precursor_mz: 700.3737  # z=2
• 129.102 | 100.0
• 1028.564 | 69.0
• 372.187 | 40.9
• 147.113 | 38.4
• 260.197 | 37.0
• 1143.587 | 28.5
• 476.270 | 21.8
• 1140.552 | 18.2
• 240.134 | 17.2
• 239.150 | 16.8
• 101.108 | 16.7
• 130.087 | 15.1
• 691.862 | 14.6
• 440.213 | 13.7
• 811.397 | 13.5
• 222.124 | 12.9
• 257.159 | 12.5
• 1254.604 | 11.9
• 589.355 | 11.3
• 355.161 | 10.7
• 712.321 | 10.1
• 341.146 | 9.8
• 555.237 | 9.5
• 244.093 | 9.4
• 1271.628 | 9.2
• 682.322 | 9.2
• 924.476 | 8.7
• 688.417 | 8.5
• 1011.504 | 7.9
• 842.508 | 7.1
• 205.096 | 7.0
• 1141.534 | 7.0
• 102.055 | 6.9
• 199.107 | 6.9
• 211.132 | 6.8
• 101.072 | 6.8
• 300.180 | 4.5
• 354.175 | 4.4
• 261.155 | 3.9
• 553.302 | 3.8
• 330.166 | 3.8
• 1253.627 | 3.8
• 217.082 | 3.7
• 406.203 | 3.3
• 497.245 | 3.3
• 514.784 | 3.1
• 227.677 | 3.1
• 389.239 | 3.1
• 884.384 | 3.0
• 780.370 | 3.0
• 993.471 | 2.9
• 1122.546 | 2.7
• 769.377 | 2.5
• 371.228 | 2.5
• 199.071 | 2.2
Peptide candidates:
1. KQDPNEVISEIK	99%
Precursor mass error: -1.9 ppm
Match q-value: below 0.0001
Fragment ions:
  101.072 imm Q
  101.108 a1
  102.055 imm E
  129.102 y1-H2O
  130.087 y1-NH3
  147.113 y1
  199.071 int. SE-H2O
  217.082 int. SE
  239.150 b2-H2O
  240.134 b2-NH3
  244.093 int. QD
  257.159 b2
  260.197 y2
  330.166 int. ISE
  341.146 int. QDP
  354.175 b3-H2O
  355.161 b3-NH3
  371.228 y3-H2O
  372.187 b3
  389.239 y3
  406.203 b7++
  440.213 int. PNEV
  476.270 y4
  497.245 b9-H2O++
  514.784 y9++
  589.355 y5
  688.417 y6
  691.862 parent-NH3++
  712.321 b6
  811.397 b7
  924.476 b8
  1011.504 b9
  1028.564 y9
  1122.546 b10-H2O
  1140.552 b10
  1143.587 y10
  1253.627 b11
  1254.604 y11-NH3
  1271.628 y11

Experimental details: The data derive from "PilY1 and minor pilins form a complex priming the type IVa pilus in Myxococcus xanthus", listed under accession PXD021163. The sample comes from Myxococcus xanthus DK 1622. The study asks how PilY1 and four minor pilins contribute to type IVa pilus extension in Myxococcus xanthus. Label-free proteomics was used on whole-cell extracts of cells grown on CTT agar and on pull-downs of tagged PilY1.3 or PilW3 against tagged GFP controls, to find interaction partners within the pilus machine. The sample: strain: DK1622 derivative. Digest: trypsin. The data come from Q Exactive.